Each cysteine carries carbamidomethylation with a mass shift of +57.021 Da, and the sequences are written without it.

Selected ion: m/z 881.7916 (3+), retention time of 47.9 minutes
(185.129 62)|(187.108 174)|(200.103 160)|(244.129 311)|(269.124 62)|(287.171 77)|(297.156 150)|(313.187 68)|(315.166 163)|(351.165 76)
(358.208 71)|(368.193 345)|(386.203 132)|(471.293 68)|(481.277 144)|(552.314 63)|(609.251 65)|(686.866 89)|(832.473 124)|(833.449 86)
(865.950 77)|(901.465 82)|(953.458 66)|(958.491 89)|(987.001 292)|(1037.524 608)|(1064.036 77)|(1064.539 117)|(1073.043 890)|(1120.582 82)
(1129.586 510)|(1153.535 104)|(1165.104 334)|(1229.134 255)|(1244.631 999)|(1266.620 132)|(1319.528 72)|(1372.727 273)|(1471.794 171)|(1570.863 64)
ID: SVGAALATGNACVVKPAEDACLSLLR [very strong]
Molecular formula: C111H191N33O37S2; Precursor mass error: +0.4 ppm; Share of listed intensity explained: 91%; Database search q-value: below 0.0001; Protein match: Aldehyde dehydrogenase family protein (H16_A0745, Q0KDM8); Location: 158-183; Residues the ladder does not order: S1-V2, P16-D19, A20-R26
Explained peaks:
m/z 1244.631: y11
m/z 1073.043: y20^2
m/z 1037.524: y19^2
m/z 1129.586: y21^2
m/z 368.193: b5-H2O
m/z 1165.104: y22^2
m/z 244.129: b3
m/z 987.001: y18^2
m/z 1372.727: y12
m/z 1229.134: y24^2
m/z 187.108: b2
m/z 1471.794: y13
m/z 315.166: b4
m/z 200.103: int. GAA
m/z 297.156: b4-H2O
m/z 481.277: b6-H2O
m/z 386.203: b5
m/z 832.473: y7
m/z 1064.539: y20-NH3^2
m/z 686.866: y12^2
m/z 958.491: y17^2
m/z 1120.582: y21-H2O^2
m/z 901.465: y16^2
m/z 865.950: y15^2
m/z 1064.036: y20-H2O^2
m/z 287.171: a4
m/z 358.208: a5
m/z 313.187: int. GAAL
m/z 471.293: y4-NH3
m/z 1570.863: y14
m/z 552.314: b7-H2O
m/z 185.129: int. AL

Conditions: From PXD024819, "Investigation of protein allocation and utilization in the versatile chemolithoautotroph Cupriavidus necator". The sample analysed here came from Cupriavidus necator H16. Recorded for this sample: strain: H16 (DSM 428); genome: GCA_000009285.2; material: whole cells; setting: chemostat steady state; medium: minimal medium, ammonium limitation (fructose carbon source); dilution rate: 0.20 per hour. Proteins were cut into peptides with trypsin. Instrument: Q Exactive HF, HCD.